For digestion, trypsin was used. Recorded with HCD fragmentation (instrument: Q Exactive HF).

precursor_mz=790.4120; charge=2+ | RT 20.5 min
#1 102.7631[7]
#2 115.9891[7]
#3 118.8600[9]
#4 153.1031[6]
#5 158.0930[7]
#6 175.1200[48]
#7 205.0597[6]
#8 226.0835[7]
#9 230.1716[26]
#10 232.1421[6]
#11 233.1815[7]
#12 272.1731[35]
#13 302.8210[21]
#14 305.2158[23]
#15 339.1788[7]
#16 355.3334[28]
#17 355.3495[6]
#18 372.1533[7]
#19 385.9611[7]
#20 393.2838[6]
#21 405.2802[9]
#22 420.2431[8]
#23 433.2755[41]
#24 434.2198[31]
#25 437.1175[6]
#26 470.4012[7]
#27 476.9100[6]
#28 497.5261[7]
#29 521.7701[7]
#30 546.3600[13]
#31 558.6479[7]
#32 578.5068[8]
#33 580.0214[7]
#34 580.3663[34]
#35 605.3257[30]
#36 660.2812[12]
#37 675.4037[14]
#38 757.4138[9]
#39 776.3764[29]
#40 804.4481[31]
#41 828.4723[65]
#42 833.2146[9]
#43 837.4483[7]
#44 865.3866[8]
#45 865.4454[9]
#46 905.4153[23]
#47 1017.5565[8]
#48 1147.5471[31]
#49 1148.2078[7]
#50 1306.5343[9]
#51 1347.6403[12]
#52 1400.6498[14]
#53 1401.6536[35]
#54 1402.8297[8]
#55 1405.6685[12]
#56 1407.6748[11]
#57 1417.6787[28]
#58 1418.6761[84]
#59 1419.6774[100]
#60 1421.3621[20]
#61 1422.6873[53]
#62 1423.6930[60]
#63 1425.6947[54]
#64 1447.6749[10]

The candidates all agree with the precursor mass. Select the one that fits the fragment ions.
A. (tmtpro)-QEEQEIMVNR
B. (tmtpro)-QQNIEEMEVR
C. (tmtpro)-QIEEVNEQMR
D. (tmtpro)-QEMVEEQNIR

Selected: C, (tmtpro)-QIEEVNEQMR. Series b and y, matched ions: 4 for A, 4 for B, 10 for C and 4 for D.

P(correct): 0.99
Peak identities:
- 175.1200: y1
- 434.2198: y3
- 776.3764: y6
- 905.4153: y7
- 1147.5471: y9
- 433.2755: b1
- 546.3600: b2
- 675.4037: b3
- 804.4481: b4
- 1017.5565: b6
- 158.0930: y1-NH3
- 660.2812: y5-NH3
- 405.2802: a1
- 372.1533: internal-NEQ
- 305.2158: intact tag